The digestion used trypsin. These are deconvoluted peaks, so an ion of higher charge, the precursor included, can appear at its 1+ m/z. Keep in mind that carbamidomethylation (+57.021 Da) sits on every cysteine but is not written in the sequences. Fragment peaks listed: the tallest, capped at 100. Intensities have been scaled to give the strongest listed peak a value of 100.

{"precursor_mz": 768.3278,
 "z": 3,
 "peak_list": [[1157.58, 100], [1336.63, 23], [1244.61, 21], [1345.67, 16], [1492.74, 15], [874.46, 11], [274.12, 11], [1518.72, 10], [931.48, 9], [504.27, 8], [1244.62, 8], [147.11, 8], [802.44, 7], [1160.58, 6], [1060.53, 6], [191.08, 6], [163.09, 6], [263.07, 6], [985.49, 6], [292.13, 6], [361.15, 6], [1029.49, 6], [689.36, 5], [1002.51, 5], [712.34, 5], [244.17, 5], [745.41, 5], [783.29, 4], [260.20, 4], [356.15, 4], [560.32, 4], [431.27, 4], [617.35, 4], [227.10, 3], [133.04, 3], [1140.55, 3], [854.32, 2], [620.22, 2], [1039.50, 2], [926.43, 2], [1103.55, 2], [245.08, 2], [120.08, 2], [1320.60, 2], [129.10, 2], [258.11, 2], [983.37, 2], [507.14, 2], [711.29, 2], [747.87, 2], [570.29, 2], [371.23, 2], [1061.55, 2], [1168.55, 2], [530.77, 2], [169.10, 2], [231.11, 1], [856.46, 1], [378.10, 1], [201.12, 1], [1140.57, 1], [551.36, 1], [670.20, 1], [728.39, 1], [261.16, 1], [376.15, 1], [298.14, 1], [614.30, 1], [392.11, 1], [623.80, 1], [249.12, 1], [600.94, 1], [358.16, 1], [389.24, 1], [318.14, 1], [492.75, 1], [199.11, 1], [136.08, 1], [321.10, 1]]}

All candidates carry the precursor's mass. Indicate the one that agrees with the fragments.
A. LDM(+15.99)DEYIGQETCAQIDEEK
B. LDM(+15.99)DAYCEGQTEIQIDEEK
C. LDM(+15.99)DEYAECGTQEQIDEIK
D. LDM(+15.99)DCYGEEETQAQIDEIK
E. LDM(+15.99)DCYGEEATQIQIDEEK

Candidate C, LDM(+15.99)DEYAECGTQEQIDEIK. In terms of matched b and y ions, the counts are 4 for A, 3 for B, 16 for C, 7 for D and 5 for E.

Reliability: 99%
Labelled peaks: 129.10 is y(1)-H2O, 133.04 is immonium C(cam), 136.08 is immonium Y, 147.11 is y(1), 201.12 is a(2), 260.20 is y(2), 371.23 is y(3)-H2O, 376.15 is b(3), 389.24 is y(3), 492.75 is y(8)-H2O 2+, 504.27 is y(4), 617.35 is y(5), 620.22 is b(5), 728.39 is y(6)-NH3, 745.41 is y(6), 783.29 is b(6), 854.32 is b(7), 856.46 is y(7)-H2O, 874.46 is y(7), 983.37 is b(8), 985.49 is y(8)-NH3, 1002.51 is y(8), 1103.55 is y(9), 1160.58 is y(10), 1320.60 is y(11)